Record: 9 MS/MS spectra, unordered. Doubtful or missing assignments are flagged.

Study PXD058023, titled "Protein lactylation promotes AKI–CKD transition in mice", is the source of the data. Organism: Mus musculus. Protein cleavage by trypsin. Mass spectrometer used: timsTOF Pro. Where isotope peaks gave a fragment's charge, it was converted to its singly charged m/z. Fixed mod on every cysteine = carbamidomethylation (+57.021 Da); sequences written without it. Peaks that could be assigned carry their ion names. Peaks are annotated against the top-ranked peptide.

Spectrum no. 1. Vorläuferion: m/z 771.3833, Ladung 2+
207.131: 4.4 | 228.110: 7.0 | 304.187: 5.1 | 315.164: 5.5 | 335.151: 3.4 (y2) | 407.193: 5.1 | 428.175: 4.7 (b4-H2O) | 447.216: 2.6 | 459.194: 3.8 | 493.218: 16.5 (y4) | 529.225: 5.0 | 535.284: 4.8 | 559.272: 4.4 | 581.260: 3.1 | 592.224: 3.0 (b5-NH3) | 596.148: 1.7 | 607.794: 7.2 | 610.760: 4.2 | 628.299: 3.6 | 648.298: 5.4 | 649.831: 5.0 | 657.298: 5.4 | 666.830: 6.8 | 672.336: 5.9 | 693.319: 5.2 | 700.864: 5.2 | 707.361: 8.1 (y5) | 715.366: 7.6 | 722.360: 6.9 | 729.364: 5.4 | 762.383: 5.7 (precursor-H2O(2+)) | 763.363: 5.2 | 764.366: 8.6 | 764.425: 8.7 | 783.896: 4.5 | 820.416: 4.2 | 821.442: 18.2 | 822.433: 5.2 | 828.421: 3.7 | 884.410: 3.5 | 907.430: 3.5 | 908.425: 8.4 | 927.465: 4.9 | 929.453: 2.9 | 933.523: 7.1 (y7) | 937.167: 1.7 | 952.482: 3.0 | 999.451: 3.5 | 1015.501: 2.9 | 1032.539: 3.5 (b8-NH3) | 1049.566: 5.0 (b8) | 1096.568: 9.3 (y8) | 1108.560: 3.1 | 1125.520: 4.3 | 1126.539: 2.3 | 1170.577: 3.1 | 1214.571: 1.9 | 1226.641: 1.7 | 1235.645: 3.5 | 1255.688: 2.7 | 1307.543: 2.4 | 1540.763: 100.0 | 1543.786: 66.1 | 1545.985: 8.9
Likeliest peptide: TDTQYLLK(hib)SACR, 40%

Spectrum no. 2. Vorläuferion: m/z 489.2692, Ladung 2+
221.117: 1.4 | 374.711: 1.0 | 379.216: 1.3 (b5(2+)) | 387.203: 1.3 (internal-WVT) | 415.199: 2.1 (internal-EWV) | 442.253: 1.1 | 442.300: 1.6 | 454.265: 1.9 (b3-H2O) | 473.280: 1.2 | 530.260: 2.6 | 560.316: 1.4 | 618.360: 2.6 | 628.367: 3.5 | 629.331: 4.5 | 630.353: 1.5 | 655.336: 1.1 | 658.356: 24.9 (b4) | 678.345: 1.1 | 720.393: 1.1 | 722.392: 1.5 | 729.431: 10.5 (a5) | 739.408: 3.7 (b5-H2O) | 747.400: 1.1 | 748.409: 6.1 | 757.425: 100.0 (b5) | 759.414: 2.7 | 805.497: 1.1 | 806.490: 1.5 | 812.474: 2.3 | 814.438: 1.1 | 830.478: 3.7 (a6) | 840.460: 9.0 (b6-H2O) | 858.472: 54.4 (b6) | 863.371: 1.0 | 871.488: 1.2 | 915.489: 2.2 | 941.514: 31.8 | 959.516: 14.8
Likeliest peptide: K(hib)KEWVTT, 45%; else KK(hib)EWVTT, 35%
The site of the modification is ambiguous.

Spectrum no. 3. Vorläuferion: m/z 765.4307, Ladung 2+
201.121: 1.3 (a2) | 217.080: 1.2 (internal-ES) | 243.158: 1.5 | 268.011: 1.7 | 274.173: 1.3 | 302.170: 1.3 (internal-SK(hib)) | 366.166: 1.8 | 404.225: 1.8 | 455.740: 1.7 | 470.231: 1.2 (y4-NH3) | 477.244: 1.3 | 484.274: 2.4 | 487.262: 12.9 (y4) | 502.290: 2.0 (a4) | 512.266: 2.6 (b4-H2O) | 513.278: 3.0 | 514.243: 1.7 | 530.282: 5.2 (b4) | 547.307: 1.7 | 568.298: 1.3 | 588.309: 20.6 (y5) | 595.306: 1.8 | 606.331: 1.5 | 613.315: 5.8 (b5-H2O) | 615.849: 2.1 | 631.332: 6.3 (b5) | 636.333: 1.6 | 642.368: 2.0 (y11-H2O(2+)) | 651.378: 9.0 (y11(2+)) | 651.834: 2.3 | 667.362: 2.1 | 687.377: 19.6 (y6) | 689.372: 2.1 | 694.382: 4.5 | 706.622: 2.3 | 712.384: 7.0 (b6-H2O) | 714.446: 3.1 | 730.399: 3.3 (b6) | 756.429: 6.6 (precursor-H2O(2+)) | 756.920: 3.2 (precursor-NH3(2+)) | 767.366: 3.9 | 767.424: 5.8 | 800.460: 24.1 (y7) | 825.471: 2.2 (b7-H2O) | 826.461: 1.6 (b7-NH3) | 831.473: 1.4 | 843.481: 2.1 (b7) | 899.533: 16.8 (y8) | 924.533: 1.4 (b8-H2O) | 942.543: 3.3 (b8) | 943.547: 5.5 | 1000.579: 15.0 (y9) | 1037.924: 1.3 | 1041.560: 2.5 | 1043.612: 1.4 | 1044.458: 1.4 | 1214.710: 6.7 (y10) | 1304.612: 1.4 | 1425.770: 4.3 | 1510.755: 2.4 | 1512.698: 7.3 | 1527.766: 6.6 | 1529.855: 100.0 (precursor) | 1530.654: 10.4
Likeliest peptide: VESK(hib)TVIVTPSQR, 90%

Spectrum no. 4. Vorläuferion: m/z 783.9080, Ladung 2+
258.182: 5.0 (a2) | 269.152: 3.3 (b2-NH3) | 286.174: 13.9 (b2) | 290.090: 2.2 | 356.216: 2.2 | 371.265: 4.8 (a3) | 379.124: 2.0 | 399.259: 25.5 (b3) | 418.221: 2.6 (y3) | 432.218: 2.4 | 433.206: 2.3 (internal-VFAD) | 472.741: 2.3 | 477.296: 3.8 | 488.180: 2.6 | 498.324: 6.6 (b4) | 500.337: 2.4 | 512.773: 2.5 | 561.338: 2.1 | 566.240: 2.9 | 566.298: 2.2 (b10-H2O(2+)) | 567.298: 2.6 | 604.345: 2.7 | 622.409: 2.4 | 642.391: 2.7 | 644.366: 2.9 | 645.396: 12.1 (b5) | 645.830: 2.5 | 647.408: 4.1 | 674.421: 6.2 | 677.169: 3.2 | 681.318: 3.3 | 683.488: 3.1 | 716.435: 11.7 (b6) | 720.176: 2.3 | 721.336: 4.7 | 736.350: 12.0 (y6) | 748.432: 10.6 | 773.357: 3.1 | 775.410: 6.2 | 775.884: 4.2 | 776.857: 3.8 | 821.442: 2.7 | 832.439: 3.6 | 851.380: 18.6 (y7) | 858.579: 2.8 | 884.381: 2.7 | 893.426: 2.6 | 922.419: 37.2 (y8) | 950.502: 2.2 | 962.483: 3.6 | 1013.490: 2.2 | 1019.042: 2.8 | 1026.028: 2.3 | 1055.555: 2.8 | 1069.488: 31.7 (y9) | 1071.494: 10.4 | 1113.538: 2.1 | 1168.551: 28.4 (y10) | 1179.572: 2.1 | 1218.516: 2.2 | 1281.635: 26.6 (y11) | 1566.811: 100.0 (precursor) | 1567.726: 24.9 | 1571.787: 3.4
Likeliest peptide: AK(hib)IVFADGNFWGR, 90%

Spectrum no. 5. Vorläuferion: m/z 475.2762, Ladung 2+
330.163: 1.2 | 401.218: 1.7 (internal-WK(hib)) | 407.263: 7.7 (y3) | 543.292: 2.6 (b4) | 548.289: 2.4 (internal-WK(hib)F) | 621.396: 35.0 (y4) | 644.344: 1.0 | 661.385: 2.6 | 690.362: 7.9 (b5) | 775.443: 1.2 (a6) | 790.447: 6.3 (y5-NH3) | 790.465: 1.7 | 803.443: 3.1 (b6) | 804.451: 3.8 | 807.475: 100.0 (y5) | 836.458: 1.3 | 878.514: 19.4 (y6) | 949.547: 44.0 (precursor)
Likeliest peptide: AAWK(hib)FIK, 90%

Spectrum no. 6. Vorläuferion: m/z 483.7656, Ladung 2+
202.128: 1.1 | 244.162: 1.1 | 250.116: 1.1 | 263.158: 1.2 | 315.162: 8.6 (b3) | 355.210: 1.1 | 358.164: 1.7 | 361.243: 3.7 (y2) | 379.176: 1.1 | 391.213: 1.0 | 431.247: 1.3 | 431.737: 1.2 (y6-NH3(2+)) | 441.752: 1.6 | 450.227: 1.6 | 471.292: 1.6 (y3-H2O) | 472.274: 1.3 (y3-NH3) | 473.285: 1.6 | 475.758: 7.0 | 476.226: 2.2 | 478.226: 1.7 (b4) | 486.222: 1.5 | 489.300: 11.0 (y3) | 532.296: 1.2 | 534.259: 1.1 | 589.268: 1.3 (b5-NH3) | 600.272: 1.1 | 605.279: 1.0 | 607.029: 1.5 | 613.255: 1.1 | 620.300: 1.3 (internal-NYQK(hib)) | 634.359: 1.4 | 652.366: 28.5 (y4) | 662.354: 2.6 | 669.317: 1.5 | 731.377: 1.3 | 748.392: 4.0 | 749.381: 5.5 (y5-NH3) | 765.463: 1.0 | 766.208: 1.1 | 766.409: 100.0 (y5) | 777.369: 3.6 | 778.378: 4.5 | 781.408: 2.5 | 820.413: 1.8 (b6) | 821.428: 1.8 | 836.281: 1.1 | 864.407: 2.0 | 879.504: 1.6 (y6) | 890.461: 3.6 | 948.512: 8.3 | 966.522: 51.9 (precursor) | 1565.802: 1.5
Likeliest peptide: SLNYQK(hib)K, 90%

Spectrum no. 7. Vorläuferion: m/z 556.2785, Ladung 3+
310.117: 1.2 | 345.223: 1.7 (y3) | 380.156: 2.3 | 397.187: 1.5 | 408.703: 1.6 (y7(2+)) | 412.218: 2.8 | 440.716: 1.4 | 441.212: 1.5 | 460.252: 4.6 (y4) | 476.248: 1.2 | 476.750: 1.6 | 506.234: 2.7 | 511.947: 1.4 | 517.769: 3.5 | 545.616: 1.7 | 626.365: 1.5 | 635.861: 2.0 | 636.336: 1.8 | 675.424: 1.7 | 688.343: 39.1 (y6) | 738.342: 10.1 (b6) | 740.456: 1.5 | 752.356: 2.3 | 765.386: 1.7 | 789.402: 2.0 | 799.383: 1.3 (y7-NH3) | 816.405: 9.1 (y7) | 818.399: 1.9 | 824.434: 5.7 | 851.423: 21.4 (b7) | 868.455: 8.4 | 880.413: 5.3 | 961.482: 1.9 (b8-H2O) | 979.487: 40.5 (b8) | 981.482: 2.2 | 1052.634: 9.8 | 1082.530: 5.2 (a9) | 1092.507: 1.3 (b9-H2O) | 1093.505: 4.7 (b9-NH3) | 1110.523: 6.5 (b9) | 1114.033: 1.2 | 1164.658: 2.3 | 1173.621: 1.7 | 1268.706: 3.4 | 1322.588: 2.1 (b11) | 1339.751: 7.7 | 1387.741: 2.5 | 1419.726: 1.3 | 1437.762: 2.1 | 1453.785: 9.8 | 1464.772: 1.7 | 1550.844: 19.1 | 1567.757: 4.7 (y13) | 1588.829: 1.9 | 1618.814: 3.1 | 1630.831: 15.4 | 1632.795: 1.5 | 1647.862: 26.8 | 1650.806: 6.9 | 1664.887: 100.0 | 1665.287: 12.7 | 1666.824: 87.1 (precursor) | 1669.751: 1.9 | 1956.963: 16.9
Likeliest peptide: VDGHK(hib)DIQMPDGIR, 90%

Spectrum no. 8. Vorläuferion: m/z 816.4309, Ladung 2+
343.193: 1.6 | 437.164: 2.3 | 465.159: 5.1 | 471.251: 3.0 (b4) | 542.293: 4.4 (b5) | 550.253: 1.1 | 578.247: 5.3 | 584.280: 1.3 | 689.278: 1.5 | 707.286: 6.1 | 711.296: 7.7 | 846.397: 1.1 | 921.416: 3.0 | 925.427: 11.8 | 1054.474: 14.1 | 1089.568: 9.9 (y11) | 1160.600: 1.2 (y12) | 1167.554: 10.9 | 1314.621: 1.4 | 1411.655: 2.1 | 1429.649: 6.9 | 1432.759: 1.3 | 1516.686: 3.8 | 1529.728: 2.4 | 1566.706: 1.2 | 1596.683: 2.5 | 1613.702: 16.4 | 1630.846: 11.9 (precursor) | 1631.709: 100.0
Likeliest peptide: AQK(lac)AAPGGASPTIFSR selected as M+1, 40%

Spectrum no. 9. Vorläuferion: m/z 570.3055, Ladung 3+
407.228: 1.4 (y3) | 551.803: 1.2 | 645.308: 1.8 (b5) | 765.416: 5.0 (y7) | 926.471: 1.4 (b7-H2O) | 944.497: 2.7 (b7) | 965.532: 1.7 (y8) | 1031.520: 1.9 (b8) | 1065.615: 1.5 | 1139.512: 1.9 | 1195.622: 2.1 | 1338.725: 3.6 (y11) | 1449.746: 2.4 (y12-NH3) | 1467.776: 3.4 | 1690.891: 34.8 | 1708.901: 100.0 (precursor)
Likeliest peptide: ELQHHVK(lac)SVTAPYK, 40%